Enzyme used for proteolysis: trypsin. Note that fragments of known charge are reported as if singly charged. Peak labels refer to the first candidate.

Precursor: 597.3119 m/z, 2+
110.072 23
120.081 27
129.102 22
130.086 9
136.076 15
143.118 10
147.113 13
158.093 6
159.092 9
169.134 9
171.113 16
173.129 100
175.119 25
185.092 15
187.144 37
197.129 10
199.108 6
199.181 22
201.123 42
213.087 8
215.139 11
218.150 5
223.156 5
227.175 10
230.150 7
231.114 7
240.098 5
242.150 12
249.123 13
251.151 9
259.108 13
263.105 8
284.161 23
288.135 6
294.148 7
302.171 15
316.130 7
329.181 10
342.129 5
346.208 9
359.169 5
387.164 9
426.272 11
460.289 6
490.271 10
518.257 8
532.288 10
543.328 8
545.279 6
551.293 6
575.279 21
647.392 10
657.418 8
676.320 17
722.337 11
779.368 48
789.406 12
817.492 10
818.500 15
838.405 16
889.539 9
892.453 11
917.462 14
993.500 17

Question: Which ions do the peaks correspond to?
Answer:
| m/z | ion |
|---|---|
| 147.11 | y(1) +K |
| 218.15 | y(2) +A |
| 346.21 | y(3) +Q |
| 518.26 | y(5) +GD |
| 575.28 | y(6) +G |
| 779.37 | y(8) +GF |
| 892.45 | y(9) +L |
| 993.50 | y(10) +T |
| 201.12 | b(2) +TV |
| 302.17 | b(3) +T |
| 129.10 | y(1)-H2O |
| 130.09 | y(1)-NH3 |
| 329.18 | y(3)-NH3 |
| 284.16 | b(3)-H2O |
| 173.13 | a(2) |
| 143.12 | int LG-CO |
| 171.11 | int LG |
| 187.14 | int TL-CO |
| 197.13 | int TL-H2O |
| 215.14 | int TL |
| 120.08 | F immonium |

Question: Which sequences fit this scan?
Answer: TVTLGFGGDQAK (99%)

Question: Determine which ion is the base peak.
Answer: mz=173.129; ion=a(2); description=the first 2 residues (TV), charge 1+, minus CO

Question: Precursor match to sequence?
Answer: The calculated value is m/z 597.3117, and the resulting error is +0.4 ppm.

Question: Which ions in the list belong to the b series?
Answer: b2 and b3.

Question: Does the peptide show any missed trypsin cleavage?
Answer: No site was missed.